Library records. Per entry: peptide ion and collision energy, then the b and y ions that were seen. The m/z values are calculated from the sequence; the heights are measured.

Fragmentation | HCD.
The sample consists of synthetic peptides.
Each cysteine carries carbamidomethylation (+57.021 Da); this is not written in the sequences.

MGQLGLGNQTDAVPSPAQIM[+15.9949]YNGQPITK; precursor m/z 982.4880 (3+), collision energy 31
BEGIN PEAKS
147.113,20 "y1"
248.160,47 "y2"
317.128,32 "b3"
322.192,1 "y6^2"
361.245,3 "y3"
379.214,8 "y7^2"
430.212,14 "b4"
458.297,100 "y4"
487.233,16 "b5"
586.356,5 "y5"
590.805,5 "y10^2"
600.317,14 "b6"
643.377,30 "y6"
654.834,3 "y11^2"
657.339,8 "b7"
738.879,52 "y13^2"
757.420,17 "y7"
771.382,3 "b8"
782.395,13 "y14^2"
830.922,30 "y15^2"
880.456,6 "y16^2"
899.440,9 "b9"
920.484,26 "y8"
1000.488,5 "b10"
1067.519,29 "y9"
1115.515,17 "b11"
1180.603,22 "y10"
1186.552,34 "b12"
1258.626,1 "y24^2"
1285.620,23 "b13"
1308.662,7 "y11"
1379.699,5 "y12"
1382.673,4 "b14"
1476.752,5 "y13"
1660.836,12 "y15"
1765.854,2 "b18"
END PEAKS

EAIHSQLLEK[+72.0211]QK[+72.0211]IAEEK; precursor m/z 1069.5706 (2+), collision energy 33
BEGIN PEAKS
147.113,35 "y1"
201.087,30 "b2"
276.155,39 "y2"
405.198,22 "y3"
451.230,38 "b4"
476.235,100 "y4"
538.262,31 "b5"
589.319,30 "y5"
666.321,27 "b6"
775.415,26 "b12^2"
779.405,57 "b7"
789.435,28 "y6"
892.489,32 "b8"
912.989,39 "y14^2"
1021.531,40 "b9"
1117.610,20 "y8"
1221.647,26 "b10"
1246.652,29 "y9"
1349.706,49 "b11"
1359.737,35 "y10"
1472.821,28 "y11"
1600.879,16 "y12"
1687.911,29 "y13"
END PEAKS

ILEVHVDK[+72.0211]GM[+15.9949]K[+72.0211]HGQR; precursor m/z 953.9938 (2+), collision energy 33
BEGIN PEAKS
175.119,25 "y1"
227.175,93 "b2"
356.218,79 "b3"
360.199,63 "y3"
455.286,25 "b4"
497.258,29 "y4"
592.345,100 "b5"
691.414,56 "b6"
697.374,35 "y5"
726.854,57 "y11^2"
776.388,27 "y12^2"
806.441,28 "b7"
901.431,59 "y7"
1101.547,28 "y8"
1216.574,69 "y9"
1315.642,49 "y10"
1452.701,44 "y11"
1551.770,22 "y12"
END PEAKS

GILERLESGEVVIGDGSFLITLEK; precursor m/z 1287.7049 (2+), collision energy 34
BEGIN PEAKS
147.113,20 "y1"
171.113,20 "b2"
569.341,42 "b5"
682.425,41 "b6"
696.393,18 "y13^2"
898.499,24 "b8"
1183.632,49 "b11"
1282.700,100 "b12"
1395.784,54 "b13"
END PEAKS